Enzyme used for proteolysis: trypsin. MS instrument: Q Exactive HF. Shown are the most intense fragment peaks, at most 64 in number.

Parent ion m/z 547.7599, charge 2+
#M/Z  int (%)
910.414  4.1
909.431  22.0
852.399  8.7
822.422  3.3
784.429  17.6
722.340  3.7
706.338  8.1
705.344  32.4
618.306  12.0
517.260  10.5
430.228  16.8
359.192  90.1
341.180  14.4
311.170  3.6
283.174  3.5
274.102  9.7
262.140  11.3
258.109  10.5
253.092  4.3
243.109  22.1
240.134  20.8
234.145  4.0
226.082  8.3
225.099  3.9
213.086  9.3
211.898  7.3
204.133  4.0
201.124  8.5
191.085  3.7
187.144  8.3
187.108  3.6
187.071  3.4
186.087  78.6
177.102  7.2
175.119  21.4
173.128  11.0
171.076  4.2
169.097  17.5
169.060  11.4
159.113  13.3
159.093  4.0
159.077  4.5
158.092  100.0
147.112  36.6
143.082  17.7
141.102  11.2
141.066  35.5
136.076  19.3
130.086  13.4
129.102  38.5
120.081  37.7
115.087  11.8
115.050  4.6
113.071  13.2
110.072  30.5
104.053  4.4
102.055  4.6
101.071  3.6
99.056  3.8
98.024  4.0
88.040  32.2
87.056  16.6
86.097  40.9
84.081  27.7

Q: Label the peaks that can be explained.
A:
147.11,y1
262.14,y2
359.19,y3
430.23,y4
517.26,y5
618.31,y6
705.34,y7
852.40,y8
909.43,y9
186.09,b2
243.11,b3
129.10,y1-H2O
130.09,y1-NH3
341.18,y3-H2O
169.06,b2-NH3
225.10,b3-H2O
226.08,b3-NH3
87.06,a1
158.09,a2
141.07,int SA-H2O
141.10,int AP-CO
159.08,int SA
169.10,int AP
213.09,int PD
84.08,K-NH3 immonium
88.04,D immonium
120.08,F immonium

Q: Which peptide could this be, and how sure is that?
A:
1. NAGFSTSAPDK 99%

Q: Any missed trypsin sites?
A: No site was missed.

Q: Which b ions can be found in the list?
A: b2 and b3.

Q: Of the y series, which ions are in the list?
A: y1, y2, y3, y4, y5, y6, y7, y8 and y9.

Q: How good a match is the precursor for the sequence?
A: The error is +1.1 ppm, given a calculated m/z of 547.7593.